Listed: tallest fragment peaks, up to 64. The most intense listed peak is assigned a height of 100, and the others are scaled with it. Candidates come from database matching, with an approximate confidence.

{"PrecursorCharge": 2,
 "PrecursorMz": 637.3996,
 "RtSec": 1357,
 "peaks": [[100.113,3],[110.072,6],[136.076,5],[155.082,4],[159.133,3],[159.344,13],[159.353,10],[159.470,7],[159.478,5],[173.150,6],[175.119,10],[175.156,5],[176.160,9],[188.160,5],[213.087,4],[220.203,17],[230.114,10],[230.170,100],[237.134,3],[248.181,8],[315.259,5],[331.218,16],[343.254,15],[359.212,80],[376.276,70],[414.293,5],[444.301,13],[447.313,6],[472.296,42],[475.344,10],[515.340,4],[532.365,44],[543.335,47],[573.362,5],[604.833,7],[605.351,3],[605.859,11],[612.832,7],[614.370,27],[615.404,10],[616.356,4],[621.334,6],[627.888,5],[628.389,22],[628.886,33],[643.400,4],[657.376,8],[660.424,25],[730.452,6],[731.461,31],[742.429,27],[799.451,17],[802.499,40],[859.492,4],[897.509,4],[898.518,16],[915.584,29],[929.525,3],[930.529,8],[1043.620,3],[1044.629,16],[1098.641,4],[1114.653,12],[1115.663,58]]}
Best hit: (+229.16)-EIAAQGVK(+229.16), very high
Modifications: a TMT 6/10/11-plex tag on the N-terminus and a TMT 6/10/11-plex tag on K8 | Matched intensity: 67% | Neutral mass: 1272.785 Da | Residues whose order the peaks leave open: none
Assignments: y1+ at 376.276, y2+ at 475.344, y3+ at 532.365, y4+ at 660.424, y5+ at 731.461, y6+ at 802.499, y7+ at 915.584, b1+ at 359.212, b2+ at 472.296, b3+ at 543.335, b4+ at 614.370, b5+ at 742.429, b6+ at 799.451, b7+ at 898.518, y4-NH3+ at 643.400, a1+ at 331.218, a2+ at 444.301, a3+ at 515.340, p-H2O++ at 628.389, p-NH3++ at 628.886, cleaved tag at 230.170

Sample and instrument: The biological source of the sample is Oceanidesulfovibrio marinus. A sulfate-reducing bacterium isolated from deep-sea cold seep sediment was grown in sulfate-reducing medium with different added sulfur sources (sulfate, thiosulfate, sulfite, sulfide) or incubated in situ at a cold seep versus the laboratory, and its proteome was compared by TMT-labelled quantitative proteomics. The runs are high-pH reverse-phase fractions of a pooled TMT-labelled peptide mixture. Proteins were proteolysed with trypsin. Measured on Q Exactive Plus (HCD).